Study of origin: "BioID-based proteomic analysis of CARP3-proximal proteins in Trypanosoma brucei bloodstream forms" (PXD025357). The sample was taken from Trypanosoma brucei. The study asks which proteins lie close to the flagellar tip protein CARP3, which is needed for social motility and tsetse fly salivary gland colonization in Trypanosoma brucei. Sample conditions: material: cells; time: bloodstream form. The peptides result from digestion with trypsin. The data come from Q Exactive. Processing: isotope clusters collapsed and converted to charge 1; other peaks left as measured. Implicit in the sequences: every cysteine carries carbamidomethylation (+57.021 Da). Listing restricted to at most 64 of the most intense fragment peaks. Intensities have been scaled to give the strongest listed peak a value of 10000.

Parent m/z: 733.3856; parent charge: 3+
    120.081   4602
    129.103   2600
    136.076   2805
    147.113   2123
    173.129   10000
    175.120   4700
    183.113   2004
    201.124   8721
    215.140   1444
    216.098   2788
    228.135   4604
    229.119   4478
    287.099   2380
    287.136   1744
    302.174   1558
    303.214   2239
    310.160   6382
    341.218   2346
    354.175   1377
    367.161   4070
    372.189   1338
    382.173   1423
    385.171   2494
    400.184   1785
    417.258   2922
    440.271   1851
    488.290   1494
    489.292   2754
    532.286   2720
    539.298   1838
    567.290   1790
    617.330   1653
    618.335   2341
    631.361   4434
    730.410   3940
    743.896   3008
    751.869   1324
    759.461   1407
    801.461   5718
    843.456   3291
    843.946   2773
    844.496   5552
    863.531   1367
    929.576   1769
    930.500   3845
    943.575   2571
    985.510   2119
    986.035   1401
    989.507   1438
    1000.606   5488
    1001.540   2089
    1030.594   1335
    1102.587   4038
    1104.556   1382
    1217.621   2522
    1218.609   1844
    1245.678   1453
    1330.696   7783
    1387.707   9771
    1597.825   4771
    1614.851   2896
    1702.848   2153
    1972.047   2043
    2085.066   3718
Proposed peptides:
1) IDGGGLAQGVLDTAEGLVDNKR (prob. 0.99)
Modified residues: none | Calculated monoisotopic mass: 2197.1339 Da | Error: +0.5 ppm | Matched intensity: 44% | Cleavages seen: 17 of 21 | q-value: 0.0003 | Organism: Trypanosoma brucei | Measured neutral mass: 2197.135 Da
Peak labels: y1 at 175.120, a2 at 201.124, internal GGL at 228.135, b2 at 229.119, internal DGGG at 287.099, y2 at 303.214, a5 at 372.189, b5-H2O at 382.173, b5 at 400.184, y3 at 417.258, y4 at 532.286, y5 at 631.361, y14(2+) at 743.896, y7 at 801.461, y16(2+) at 843.456, y8 at 930.500, y20(2+) at 985.510, y9 at 1001.540, y10 at 1102.587, y11 at 1217.621, y12 at 1330.696, y15-NH3 at 1597.825, y15 at 1614.851, y21 at 2085.066